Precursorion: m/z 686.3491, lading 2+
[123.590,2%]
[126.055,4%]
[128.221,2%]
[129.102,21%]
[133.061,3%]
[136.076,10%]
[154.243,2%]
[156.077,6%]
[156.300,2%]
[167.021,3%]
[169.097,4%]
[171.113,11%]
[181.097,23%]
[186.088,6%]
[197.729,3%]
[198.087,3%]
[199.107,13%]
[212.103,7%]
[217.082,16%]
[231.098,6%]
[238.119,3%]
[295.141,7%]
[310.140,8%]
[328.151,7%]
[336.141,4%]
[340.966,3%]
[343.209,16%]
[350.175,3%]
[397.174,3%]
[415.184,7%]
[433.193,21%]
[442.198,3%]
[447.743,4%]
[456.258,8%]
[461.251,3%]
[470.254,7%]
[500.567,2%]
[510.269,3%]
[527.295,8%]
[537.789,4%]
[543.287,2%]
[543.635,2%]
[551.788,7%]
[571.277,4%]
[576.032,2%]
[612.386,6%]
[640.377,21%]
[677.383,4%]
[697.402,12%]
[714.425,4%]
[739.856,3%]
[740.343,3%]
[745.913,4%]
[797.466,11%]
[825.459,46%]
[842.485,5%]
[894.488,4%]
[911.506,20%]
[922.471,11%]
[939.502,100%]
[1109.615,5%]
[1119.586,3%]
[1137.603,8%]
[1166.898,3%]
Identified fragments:
336.141: y3 +TES
433.193: y4 +P
456.258: b4
527.295: b5 +A
640.377: b6 +L
697.402: b7 +G
825.459: b8 +Q
939.502: b9 +N
470.254: b9++
1137.603: b11 +PT
217.082: y2-H2O
415.184: y4-H2O
510.269: b5-NH3
922.471: b9-NH3
461.251: b9-H2O++
1119.586: b11-H2O
612.386: a6
797.466: a8
911.506: a9
1109.615: a11
171.113: internal LG
181.097: internal PT-H2O
186.088: internal GQ
199.107: internal PT
212.103: internal NP
231.098: internal TE
310.140: internal PTE-H2O
328.151: internal PTE
Assignment: DALRALGQNPTES
Reliability: 0.99
PTMs: none
Formula: C56H94N18O22
Calculated monoisotopic mass: 1370.6790 Da
Bonds covered: 8 of 12
Neutral mass: 1370.684 Da

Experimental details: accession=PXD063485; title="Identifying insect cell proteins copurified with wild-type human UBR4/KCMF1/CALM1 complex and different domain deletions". Taxon: Trichoplusia ni. Experimental condition: strain: High Five cells; material: purified recombinant human UBR4/KCMF1/CALM1 complex with copurified insect proteins; extract: HisTrap affinity and size-exclusion purification. Proteolysis: Asp-N. Fragmentation by HCD; spectra measured on Orbitrap Exploris 480.